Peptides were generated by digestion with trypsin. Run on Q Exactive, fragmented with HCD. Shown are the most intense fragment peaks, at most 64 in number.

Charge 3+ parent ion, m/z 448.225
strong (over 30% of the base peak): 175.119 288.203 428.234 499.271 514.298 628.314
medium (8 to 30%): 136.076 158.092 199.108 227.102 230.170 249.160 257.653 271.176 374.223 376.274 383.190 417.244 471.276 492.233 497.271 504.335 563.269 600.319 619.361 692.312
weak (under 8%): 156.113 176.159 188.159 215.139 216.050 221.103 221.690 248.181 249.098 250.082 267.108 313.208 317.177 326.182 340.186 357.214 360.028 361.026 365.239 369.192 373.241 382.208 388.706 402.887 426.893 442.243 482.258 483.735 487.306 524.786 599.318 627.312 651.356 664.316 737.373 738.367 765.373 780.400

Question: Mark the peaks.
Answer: 175.119: y1 | 288.203: y2 | 417.244: y3 | 514.298: y4 | 257.653: y4^2 | 651.356: y5 | 326.182: y5^2 | 780.400: y6 | 483.735: y8^2 | 492.233: b2 | 563.269: b3 | 692.312: b4 | 158.092: y1-17 | 271.176: y2-17 | 497.271: y4-17 | 317.177: y5-18^2 | 428.234: b2-64 | 499.271: b3-64 | 628.314: b4-64 | 765.373: b5-64 | 664.316: a4 | 426.893: parent-64^3 | 199.108: internal-PE-28 | 227.102: internal-PE | 249.098: internal-EH-18 | 267.108: internal-EH | 340.186: internal-PEL | 230.170: intact tag

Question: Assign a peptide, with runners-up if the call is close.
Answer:
1) [TMT6plex]-M[Oxidation]DAEHPELR	99%

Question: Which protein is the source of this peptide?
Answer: Secernin-1 (SCRN1, Q12765), residues 197 to 205.

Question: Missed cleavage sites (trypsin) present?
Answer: No site was missed.

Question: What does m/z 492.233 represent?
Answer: m/z 492.233 represents b2, namely the first 2 residues (MD), charge 1+.